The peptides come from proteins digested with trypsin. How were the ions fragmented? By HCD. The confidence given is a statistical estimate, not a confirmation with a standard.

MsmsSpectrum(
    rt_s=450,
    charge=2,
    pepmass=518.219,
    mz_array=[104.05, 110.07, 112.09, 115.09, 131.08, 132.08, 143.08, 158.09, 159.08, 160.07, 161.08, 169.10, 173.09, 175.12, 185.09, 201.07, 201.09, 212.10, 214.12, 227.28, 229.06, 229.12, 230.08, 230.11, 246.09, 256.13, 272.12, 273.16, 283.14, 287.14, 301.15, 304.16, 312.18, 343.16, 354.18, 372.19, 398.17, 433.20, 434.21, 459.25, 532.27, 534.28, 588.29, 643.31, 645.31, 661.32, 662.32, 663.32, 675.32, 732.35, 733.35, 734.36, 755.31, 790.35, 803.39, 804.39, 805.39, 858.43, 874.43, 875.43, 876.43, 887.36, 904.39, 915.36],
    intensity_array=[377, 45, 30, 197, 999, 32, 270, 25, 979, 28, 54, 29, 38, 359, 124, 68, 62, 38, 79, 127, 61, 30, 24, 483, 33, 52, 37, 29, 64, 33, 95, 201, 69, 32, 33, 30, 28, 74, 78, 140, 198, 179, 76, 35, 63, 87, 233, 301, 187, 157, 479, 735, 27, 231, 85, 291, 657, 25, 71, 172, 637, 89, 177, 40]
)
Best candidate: MNDSEFHR (0.99)
Formula: C42H62N14O15S; Explained intensity: 18%; Bond coverage: 7 of 7; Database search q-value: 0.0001; Observed mass: 1034.423 Da
Annotated peaks: 104.05 -> imm M, 110.07 -> imm H, 112.09 -> imm R-NH3, 158.09 -> y_1-NH3+, 175.12 -> y_1+, 229.06 -> b_2-NH3+, 246.09 -> b_2+, 312.18 -> y_2+, 459.25 -> y_3+, 588.29 -> y_4+, 675.32 -> y_5+, 790.35 -> y_6+, 887.36 -> y_7-NH3+, 904.39 -> y_7+